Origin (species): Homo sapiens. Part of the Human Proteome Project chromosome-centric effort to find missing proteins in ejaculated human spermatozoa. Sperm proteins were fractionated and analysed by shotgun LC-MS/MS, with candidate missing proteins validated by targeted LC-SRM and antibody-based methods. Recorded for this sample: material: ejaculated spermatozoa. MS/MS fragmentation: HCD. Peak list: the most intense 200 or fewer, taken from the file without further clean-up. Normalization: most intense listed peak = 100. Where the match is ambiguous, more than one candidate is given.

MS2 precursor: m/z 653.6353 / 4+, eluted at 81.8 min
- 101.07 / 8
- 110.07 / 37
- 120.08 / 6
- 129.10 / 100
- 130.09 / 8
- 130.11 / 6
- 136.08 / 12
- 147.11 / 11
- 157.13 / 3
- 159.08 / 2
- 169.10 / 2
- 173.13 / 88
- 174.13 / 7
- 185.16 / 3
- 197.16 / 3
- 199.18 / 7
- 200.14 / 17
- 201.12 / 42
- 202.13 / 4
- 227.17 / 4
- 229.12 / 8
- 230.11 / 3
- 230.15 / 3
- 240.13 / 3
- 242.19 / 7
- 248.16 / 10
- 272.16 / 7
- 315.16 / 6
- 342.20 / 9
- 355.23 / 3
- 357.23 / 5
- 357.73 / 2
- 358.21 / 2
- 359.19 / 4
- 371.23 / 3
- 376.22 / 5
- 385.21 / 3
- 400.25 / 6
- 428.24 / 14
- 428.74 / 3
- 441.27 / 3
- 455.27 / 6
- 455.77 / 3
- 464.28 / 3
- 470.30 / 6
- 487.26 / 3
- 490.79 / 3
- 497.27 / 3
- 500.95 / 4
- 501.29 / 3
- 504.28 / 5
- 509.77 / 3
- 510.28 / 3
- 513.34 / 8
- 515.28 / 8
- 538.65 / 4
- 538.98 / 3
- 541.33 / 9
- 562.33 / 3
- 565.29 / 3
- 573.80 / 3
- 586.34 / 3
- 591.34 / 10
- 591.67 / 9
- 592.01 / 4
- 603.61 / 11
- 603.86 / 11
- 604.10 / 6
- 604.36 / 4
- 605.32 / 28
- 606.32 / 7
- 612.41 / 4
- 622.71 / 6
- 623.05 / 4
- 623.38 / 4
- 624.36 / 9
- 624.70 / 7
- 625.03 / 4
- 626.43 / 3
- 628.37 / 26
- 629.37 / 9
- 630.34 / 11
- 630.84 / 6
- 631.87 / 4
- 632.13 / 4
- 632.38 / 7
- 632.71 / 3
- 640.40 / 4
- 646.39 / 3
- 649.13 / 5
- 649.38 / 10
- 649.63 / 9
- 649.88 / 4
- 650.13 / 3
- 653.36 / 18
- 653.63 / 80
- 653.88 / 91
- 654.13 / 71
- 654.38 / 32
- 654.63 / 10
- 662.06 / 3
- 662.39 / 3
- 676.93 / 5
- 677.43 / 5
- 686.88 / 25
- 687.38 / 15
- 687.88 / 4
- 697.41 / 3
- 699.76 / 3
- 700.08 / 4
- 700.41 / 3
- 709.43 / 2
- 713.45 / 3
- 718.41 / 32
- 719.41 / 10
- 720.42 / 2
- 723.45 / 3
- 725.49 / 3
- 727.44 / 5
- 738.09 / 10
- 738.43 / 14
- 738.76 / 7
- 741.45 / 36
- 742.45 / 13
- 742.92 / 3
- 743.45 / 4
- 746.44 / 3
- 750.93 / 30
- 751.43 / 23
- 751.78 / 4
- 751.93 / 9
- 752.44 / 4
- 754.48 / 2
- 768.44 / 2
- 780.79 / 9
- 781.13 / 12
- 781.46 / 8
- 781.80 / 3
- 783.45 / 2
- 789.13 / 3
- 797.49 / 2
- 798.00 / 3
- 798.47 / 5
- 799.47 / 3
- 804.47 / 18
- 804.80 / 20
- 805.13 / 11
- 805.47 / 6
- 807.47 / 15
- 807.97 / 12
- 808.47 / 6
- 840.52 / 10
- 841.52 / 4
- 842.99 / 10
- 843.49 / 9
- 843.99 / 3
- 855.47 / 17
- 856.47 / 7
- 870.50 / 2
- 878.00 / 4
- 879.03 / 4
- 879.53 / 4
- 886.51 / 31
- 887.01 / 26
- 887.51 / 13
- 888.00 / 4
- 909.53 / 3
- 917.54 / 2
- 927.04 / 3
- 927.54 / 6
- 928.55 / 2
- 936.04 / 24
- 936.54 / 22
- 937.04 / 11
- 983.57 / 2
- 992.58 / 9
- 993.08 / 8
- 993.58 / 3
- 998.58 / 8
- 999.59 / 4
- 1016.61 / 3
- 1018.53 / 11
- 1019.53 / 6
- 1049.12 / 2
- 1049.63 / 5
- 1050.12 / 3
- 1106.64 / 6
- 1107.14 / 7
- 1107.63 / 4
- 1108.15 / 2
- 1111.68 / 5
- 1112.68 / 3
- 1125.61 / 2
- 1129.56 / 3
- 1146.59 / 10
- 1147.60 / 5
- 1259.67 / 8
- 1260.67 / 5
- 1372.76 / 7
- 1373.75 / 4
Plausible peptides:
  SLAKDLIVSALKLIQYHLTQQTK, confident, 99%
Elemental formula: C119H203N31O34; Precursor mass error: +0.5 ppm; Matched intensity: 90%; Protein match: A-kinase anchor protein 4 (AKAP4, Q5JQC9); Organism: Homo sapiens; Precursor neutral mass: 2610.512 Da; Order not fixed by the main ion series: none
Fragment annotation:
  101.07 immonium Q
  110.07 immonium H
  129.10 y1-H2O
  130.09 y1-NH3
  130.11 y1-H2O isotope
  136.08 immonium Y
  147.11 y1
  159.08 int SA
  173.13 a2
  174.13 a2 isotope
  199.18 int LI-CO
  200.14 int AK
  201.12 b2
  202.13 b2 isotope
  227.17 int LI
  229.12 int DL
  230.11 int TQ
  230.15 y2-H2O
  242.19 int LK
  248.16 y2
  272.16 b3
  315.16 int AKD
  342.20 int DLI
  355.23 int LIQ
  358.21 y3-H2O
  359.19 y3-NH3
  371.23 b7^2
  376.22 y3
  400.25 b4
  428.24 y7^2
  441.27 int DLIV
  455.27 b9-H2O^2
  455.77 b9-H2O^2 isotope
  464.28 b9^2
  470.30 int KDLI
  490.79 b10-H2O^2
  497.27 b5-H2O
  500.95 y12^3
  501.29 y12^3 isotope
  504.28 y4
  509.77 y8^2
  510.28 y8^2 isotope
  515.28 b5
  538.65 y13^3
  538.98 y13^3 isotope
  562.33 y14^3
  565.29 y9-NH3^2
  573.80 y9^2
  591.34 y15^3
  591.67 y15^3 isotope
  592.01 y15^3 2nd isotope
  603.61 y21^4
  603.86 y21^4 isotope
  604.10 y21^4 2nd isotope
  604.36 y21^4 3rd isotope
  605.32 y5
  606.32 y5 isotope
  624.36 y16^3
  624.70 y16^3 isotope
  625.03 y16^3 2nd isotope
  628.37 b6
  629.37 b6 isotope
  630.34 y10^2
  630.84 y10^2 isotope
  631.87 y22^4
  649.13 precursor-H2O^4
  649.38 precursor-NH3^4
  649.63 precursor-NH3^4 isotope
  649.88 precursor-NH3^4 2nd isotope
  650.13 precursor-NH3^4 3rd isotope
  653.63 precursor^4
  653.88 precursor^4 isotope
  654.13 precursor^4 2nd isotope
  654.38 precursor^4 3rd isotope
  662.06 y17^3
  662.39 y17^3 isotope
  676.93 b13^2
  677.43 b13^2 isotope
  686.88 y11^2
  687.38 y11^2 isotope
  687.88 y11^2 2nd isotope
  699.76 y18^3
  713.45 a7
  718.41 y6
  719.41 y6 isotope
  720.42 y6 2nd isotope
  723.45 b7-H2O
  738.09 y19^3
  738.43 y19^3 isotope
  738.76 y19^3 2nd isotope
  741.45 b7
  742.45 b7 isotope
  743.45 b7 2nd isotope
  750.93 y12^2
  751.43 y12^2 isotope
  751.93 y12^2 2nd isotope
  780.79 y20^3
  781.13 y20^3 isotope
  781.46 y20^3 2nd isotope
  781.80 y20^3 3rd isotope
  797.49 b15^2
  798.00 b15^2 isotope
  798.47 y13-H2O^2
  804.47 y21^3
  804.80 y21^3 isotope
  805.13 y21^3 2nd isotope
  805.47 y21^3 3rd isotope
  807.47 y13^2
  807.97 y13^2 isotope
  808.47 y13^2 2nd isotope
  840.52 b8
  841.52 b8 isotope
  842.99 y14^2
  843.49 y14^2 isotope
  843.99 y14^2 2nd isotope
  855.47 y7
  856.47 y7 isotope
  878.00 y15-NH3^2
  879.03 b16^2
  879.53 b16^2 isotope
  886.51 y15^2
  887.01 y15^2 isotope
  887.51 y15^2 2nd isotope
  888.00 y15^2 3rd isotope
  909.53 b9-H2O
  927.04 y16-H2O^2
  927.54 y16-H2O^2 isotope
  936.04 y16^2
  936.54 y16^2 isotope
  937.04 y16^2 2nd isotope
  983.57 y17-H2O^2
  992.58 y17^2
  993.08 y17^2 isotope
  993.58 y17^2 2nd isotope
  998.58 b10
  999.59 b10 isotope
  1018.53 y8
  1019.53 y8 isotope
  1049.12 y18^2
  1049.63 y18^2 isotope
  1106.64 y19^2
  1107.14 y19^2 isotope
  1107.63 y19^2 2nd isotope
  1111.68 b11
  1112.68 b11 isotope
  1129.56 y9-NH3
  1146.59 y9
  1147.60 y9 isotope
  1259.67 y10
  1260.67 y10 isotope
  1372.76 y11